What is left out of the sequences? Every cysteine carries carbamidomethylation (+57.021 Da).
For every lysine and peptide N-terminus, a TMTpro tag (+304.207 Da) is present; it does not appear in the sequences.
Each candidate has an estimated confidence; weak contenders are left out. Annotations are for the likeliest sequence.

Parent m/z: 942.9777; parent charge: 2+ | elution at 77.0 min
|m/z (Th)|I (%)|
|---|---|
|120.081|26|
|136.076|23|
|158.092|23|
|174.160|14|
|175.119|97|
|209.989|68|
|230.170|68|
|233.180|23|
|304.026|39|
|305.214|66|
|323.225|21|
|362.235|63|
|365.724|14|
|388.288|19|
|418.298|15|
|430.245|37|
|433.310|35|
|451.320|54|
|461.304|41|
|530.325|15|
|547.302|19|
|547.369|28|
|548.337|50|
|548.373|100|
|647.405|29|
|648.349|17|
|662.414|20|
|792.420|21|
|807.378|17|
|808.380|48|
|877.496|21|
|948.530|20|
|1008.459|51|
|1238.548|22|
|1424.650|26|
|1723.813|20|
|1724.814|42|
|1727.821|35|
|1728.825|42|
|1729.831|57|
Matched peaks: 158.092 [y(1)-NH3] | 175.119 [y(1)] | 305.214 [cleaved tag] | 362.235 [b(1)] | 433.310 [a(2)] | 461.304 [b(2)] | 530.325 [b(3)-H2O] | 547.302 [y(5)] | 548.337 [b(3)] | 647.405 [b(4)] | 648.349 [y(6)] | 808.380 [y(7)] | 877.496 [b(6)] | 948.530 [b(7)] | 1008.459 [y(9)] | 1238.548 [y(11)] | 1424.650 [y(13)]
Putative peptide: GVSVTEAECTAMGLR - 0.99
PTMs: only the fixed ones
Molecular formula: C71[13C]7H134N20[15N]2O27S2
Theoretical neutral mass: 1883.9406 Da
Intensity explained: 44%
Bond coverage: 10 of 14
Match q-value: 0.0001
Species: Rattus norvegicus
Neutral mass: 1883.941 Da
Residues the ladder does not order: T5-E6, A11-L14

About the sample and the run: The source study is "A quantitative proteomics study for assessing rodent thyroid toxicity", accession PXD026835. Species sampled: Rattus norvegicus. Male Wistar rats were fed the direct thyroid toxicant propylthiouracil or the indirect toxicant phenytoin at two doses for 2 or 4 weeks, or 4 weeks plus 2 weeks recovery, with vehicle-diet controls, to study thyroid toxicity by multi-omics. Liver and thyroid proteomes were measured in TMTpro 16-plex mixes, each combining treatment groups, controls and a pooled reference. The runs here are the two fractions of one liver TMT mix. Sample conditions: strain: Wistar (RjHan:WI), male; material: liver; fraction: 2. enzyme=trypsin. The peptide ions were fragmented by HCD; the mass spectrometer was Q Exactive HF.